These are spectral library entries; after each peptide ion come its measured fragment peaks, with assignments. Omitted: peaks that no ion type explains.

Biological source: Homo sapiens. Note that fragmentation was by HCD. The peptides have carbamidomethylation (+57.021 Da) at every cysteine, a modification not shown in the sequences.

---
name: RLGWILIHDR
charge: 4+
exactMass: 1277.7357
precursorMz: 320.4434
peakList:
  110.073: 0.19  # imm. H
  112.089: 0.12  # imm. R-NH3
  157.110: 0.13  # y1-H2O
  159.094: 0.80  # imm. W
  175.121: 0.43  # y1
  199.183: 0.52  # int(IL-CO)
  214.109: 0.34  # y3++
  216.116: 0.08  # int(GW-CO)
  227.178: 0.16  # int(IL)
  242.200: 0.21  # a2
  244.111: 0.06  # int(GW)
  251.154: 0.08  # int(IH)
  253.096: 0.09  # int(HD)
  270.196: 0.30  # b2
  270.651: 0.21  # y4++
  290.149: 0.23  # y2
  299.223: 0.20  # a3
  327.222: 0.55  # b3
  383.737: 0.09  # y6++
  384.240: 0.09  # y6++ isotope
  410.183: 0.10  # y3-NH3
  427.210: 1.00  # y3
  485.305: 0.39  # a4
  513.300: 0.34  # b4
  540.296: 0.84  # y4
  653.381: 0.42  # y5
Confidence in the match: very high, 99%

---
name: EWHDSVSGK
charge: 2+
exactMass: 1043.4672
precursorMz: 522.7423
peakList:
  102.055: 0.11  # a1
  110.072: 0.46  # imm. H
  129.103: 0.52  # y1-H2O
  130.087: 0.26  # y1-NH3
  147.114: 0.39  # y1
  186.124: 0.11  # y2-H2O
  187.108: 0.10  # y2-NH3
  204.135: 0.32  # y2
  253.094: 0.11  # int(HD)
  288.134: 0.23  # a2
  291.167: 0.35  # y3
  365.181: 0.82  # y7++
  435.178: 0.12  # b3-H2O
  449.708: 0.14  # y8-NH3++
  458.218: 0.12  # y8++
  477.269: 0.21  # y5
  513.737: 1.00  # parent-H2O++
  550.202: 0.17  # b4-H2O
  592.296: 0.51  # y6
  637.237: 0.17  # b5-H2O
  729.351: 0.52  # y7
Confidence in the match: very high, 99%

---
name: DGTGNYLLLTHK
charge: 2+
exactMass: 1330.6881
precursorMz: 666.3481
peakList:
  110.072: 0.09  # imm. H
  136.075: 0.10  # imm. Y
  147.112: 0.10  # y1
  173.055: 0.08  # b2
  239.113: 0.17  # int(TH)
  246.107: 0.09  # a3
  256.093: 0.22  # b3-H2O
  266.160: 0.21  # y2-H2O
  274.102: 0.15  # b3
  284.170: 0.56  # y2
  313.112: 0.09  # b4-H2O
  367.206: 0.09  # y3-H2O
  385.217: 0.80  # y3
  427.156: 0.17  # b5-H2O
  428.142: 0.18  # b5-NH3
  498.302: 0.59  # y4
  529.802: 0.21  # y9++
  571.320: 0.19  # y10-H2O++
  580.322: 0.20  # y10++
  591.204: 0.22  # b6-NH3
  608.234: 0.17  # b6
  611.385: 1.00  # y5
  657.345: 0.34  # parent-H2O++
  703.305: 0.07  # b7-H2O
  706.459: 0.07  # y6-H2O
  724.468: 0.83  # y6
  887.527: 0.57  # y7
  1001.572: 0.31  # y8
  1058.597: 0.65  # y9
Confidence in the match: very high, 99%

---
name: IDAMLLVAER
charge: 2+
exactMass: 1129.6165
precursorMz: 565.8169
peakList:
  175.119: 0.22  # y1
  201.124: 0.20  # a2
  229.118: 0.53  # b2
  300.156: 0.51  # b3
  304.161: 0.06  # y2
  318.113: 0.19  # int(DAM)
  375.199: 0.24  # y3
  403.199: 0.04  # a4
  413.239: 0.04  # int(LVAE)
  431.198: 0.21  # b4
  474.268: 0.64  # y4
  544.281: 0.19  # b5
  587.352: 1.00  # y5
  700.434: 0.58  # y6
  831.479: 0.24  # y7
  1017.534: 0.17  # y9
Confidence in the match: very high, 99%

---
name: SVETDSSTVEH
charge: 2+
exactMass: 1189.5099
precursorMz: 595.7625
peakList:
  102.055: 0.06  # imm. E
  110.072: 0.07  # imm. H
  156.077: 0.19  # y1
  159.113: 1.00  # a2
  187.108: 0.40  # b2
  267.110: 0.08  # y2-H2O
  285.120: 0.13  # y2
  316.152: 0.09  # b3
  384.188: 0.06  # y3
  485.235: 0.06  # y4
  572.269: 0.10  # y5
  659.301: 0.15  # y6
  774.328: 0.13  # y7
  875.373: 0.16  # y8
  986.407: 0.09  # y9-H2O
  1004.421: 0.22  # y9
Confidence in the match: very high, 99%